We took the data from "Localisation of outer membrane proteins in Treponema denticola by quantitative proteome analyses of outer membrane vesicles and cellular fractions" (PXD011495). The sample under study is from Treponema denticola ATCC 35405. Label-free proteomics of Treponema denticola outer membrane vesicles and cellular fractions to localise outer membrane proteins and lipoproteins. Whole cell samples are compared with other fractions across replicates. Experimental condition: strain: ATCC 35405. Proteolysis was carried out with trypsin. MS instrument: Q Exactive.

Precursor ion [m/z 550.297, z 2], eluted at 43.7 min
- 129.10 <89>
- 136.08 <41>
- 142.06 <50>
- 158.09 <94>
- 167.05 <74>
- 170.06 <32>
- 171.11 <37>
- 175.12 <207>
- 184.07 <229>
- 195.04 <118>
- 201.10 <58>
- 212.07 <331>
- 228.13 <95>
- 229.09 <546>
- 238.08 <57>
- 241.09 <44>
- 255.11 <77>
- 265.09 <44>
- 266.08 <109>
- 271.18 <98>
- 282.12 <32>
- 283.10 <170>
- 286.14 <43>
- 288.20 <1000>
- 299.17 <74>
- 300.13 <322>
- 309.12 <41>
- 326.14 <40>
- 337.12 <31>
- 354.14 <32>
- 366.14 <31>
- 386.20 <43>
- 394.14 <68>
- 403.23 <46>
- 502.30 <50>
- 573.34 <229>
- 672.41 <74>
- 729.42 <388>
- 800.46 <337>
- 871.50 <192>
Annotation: {"y(1)": 175.12, "y(2)": 288.20, "y(3)": 403.23, "y(4)": 502.30, "y(5)": 573.34, "y(6)": 672.41, "y(7)": 729.42, "y(8)": 800.46, "y(9)": 871.50, "b(2)": 229.09, "b(3)": 300.13, "y(1)-NH3": 158.09, "y(2)-NH3": 271.18, "y(3)-NH3": 386.20, "b(2)-NH3": 212.07, "b(3)-H2O": 282.12, "b(3)-NH3": 283.10, "b(4)-NH3": 354.14, "a(2)": 201.10, "int. VA": 171.11, "int. AGV": 228.13, "int. AVD": 286.14, "int. AAGV": 299.17}
Ranking:
1. NNAAGVAVDLR (near certain, 99%)
Backbone bonds with an ion: 9 of 10
Protein: Outer membrane protein beta-barrel domain-containing protein (TDE_2673, Q73JA2)
Residues: 64-74
Protein's organism: Treponema denticola
Measured neutral mass: 1098.579 Da